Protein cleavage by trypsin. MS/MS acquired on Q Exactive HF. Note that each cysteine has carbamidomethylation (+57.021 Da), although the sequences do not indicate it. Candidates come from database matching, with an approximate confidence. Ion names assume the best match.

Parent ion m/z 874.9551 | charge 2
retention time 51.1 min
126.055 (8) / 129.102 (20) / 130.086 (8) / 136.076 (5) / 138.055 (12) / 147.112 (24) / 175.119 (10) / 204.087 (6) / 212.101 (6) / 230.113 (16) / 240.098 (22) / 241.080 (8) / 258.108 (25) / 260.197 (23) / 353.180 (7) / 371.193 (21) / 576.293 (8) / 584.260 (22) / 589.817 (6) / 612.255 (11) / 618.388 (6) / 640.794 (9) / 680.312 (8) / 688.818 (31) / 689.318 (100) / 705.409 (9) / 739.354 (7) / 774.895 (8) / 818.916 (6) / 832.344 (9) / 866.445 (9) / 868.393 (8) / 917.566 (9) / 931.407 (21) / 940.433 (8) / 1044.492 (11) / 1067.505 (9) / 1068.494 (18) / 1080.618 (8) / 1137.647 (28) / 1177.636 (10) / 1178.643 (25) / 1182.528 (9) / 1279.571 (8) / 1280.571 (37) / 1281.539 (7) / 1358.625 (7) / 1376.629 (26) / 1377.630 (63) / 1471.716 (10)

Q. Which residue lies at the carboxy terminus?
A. Residue: lysine (K).

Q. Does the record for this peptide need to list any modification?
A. No, none.

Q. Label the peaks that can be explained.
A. y1-18 129.102; y1-17 130.086; imm Y 136.076; y1 147.112; y2 260.197; a5 584.260; b5 612.255; y6 618.388; b13-17^2+ 680.312; b13^2+ 688.818; y7 705.409; y14^2+ 774.895; b7 832.344; parent-17^2+ 866.445; y9 917.566; b8 931.407; b9 1044.492; y10 1080.618; y11 1137.647; b13-18 1358.625; b13 1376.629; b14-18 1471.716

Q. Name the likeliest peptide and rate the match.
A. ISCNHGYVLSGTSIIK (99%)
Likely interfering peptide: QELPPDQAEYCIQR (2+), giving y1 175.119; b2 258.108; b3 371.193; y4 576.293; y5 739.354; y6 868.393; y9 1182.528; y10 1279.571